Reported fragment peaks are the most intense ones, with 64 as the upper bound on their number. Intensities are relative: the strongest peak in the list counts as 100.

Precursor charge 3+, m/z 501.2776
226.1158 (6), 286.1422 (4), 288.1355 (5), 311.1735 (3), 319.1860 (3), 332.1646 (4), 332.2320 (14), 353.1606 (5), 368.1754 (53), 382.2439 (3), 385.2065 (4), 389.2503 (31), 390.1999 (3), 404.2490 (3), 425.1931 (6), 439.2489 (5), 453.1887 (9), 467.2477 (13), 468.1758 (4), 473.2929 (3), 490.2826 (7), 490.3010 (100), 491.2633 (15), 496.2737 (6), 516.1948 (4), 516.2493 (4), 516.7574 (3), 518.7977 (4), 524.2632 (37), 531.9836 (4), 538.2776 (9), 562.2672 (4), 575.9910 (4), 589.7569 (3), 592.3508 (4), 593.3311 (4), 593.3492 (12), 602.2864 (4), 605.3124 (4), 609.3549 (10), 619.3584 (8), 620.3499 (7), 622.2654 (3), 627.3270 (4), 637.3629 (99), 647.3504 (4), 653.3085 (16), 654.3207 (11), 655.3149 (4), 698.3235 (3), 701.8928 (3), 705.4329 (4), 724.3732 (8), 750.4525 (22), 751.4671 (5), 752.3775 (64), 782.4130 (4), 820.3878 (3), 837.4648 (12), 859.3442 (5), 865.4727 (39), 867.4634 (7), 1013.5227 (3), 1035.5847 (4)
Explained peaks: 332.2320: y2 | 389.2503: y3 | 490.3010: y4 | 637.3629: y5 | 319.1860: y5^2 | 750.4525: y6 | 1035.5847: y9 | 701.8928: y12^2 | 368.1754: b3 | 467.2477: b4 | 524.2632: b5 | 752.3775: b7 | 865.4727: b8 | 619.3584: y5-H2O | 620.3499: y5-NH3 | 439.2489: a4 | 496.2737: a5 | 837.4648: a8 | 286.1422: internal-GID | 288.1355: internal-MVG | 385.2065: internal-VGID | 491.2633: internal-FTGK(+57.02)
Assignment: VHMVGIDIFTGK(+57.02)K
ID confidence: 70%
Other contenders: VHMVGIDIFTGKK(+57.02) (prob. 5%)
Localization is not certain.
Neutral mass: 1500.811 Da

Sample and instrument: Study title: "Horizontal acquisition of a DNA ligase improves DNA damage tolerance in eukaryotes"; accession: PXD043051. Sample: Adineta vaga. Sample details: material: whole animal soluble protein extract. Protease for the digest: trypsin. Mass spectrometer: timsTOF Pro.